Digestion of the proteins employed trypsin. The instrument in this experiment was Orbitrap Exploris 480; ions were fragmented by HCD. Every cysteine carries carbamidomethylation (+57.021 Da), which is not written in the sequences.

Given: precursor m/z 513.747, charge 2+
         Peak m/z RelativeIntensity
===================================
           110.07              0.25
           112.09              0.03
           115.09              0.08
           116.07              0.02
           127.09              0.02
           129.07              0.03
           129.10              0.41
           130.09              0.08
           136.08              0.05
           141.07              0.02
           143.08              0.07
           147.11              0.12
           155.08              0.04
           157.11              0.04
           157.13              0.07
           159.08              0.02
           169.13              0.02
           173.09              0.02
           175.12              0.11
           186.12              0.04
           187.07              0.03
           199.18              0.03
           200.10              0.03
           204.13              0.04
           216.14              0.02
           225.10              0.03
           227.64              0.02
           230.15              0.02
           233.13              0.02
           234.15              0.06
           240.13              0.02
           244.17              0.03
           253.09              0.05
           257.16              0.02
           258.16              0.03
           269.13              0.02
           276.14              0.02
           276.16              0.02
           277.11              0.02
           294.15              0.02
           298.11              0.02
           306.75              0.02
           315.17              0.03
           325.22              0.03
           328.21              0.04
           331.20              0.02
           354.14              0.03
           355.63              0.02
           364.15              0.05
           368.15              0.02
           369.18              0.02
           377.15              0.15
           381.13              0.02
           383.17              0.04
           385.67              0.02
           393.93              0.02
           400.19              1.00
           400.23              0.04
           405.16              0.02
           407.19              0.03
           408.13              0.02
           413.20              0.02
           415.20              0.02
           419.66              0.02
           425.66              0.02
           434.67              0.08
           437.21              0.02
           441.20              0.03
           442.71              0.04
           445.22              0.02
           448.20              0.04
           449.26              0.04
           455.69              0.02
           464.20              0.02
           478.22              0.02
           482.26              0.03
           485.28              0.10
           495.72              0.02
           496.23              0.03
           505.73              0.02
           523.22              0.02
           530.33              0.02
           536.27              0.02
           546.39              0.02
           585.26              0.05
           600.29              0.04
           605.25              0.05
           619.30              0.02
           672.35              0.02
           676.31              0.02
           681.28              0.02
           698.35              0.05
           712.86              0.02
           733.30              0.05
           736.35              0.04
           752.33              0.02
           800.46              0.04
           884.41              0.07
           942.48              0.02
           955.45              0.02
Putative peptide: AAGELHDEGK [0.99]
Modifications: none | Formula: C42H67N13O17 | Calculated mass: 1025.4778 Da | Matched intensity: 30% | Backbone bonds with an ion: 8 of 9 | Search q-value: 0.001
Fragment matches:
y1 147.11
y2 204.13
y4 448.20
y5 585.26
y6 698.35
y8 884.41
y8++ 442.71
y9 955.45
y9++ 478.22
b2 143.08
b3 200.10
y1-H2O 129.10
y1-NH3 130.09
y2-H2O 186.12
y3-H2O 315.17
b7-H2O 676.31
a2 115.09
GELH internal 437.21
H immonium 110.07